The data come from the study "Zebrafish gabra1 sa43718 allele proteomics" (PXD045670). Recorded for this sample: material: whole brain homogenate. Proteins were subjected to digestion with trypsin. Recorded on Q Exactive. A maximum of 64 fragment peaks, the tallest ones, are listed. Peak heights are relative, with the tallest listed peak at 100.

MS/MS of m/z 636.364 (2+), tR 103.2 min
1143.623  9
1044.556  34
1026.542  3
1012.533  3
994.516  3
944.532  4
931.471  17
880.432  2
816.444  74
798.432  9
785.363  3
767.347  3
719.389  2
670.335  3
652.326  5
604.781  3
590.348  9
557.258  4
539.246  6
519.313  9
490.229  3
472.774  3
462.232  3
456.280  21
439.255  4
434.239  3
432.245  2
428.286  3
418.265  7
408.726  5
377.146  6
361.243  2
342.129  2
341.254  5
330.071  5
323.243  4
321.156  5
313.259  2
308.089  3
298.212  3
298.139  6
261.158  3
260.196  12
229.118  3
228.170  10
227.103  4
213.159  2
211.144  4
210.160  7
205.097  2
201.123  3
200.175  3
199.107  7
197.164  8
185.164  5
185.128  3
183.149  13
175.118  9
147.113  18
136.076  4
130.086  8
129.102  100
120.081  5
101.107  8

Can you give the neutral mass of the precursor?
1270.713 Da; that is (m/z − 1.00728) times 2.

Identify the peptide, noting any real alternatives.
KVLDPEATGTIK 99%

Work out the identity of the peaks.
101.107 a_1; 129.102 y_1-H2O; 130.086 y_1-NH3; 147.113 y_1; 185.164 int VL-CO; 199.107 int PE-CO; 200.175 a_2; 201.123 int LD-CO; 210.160 b_2-H2O; 211.144 b_2-NH3; 213.159 int VL; 227.103 int PE; 228.170 b_2; 229.118 int LD; 260.196 y_2; 298.139 int PEA; 313.259 a_3; 323.243 b_3-H2O; 341.254 b_3; 342.129 int DPE; 361.243 y_3; 408.726 y_8++; 418.265 y_4; 428.286 a_4; 439.255 b_4-NH3; 456.280 b_4; 519.313 y_5; 557.258 int PEATGT; 590.348 y_6; 719.389 y_7; 798.432 y_8-H2O; 816.444 y_8; 931.471 y_9; 994.516 b_10-H2O; 1012.533 b_10; 1026.542 y_10-H2O; 1044.556 y_10; 1143.623 y_11

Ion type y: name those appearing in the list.
y1, y2, y3, y4, y5, y6, y7, y8, y9, y10 and y11.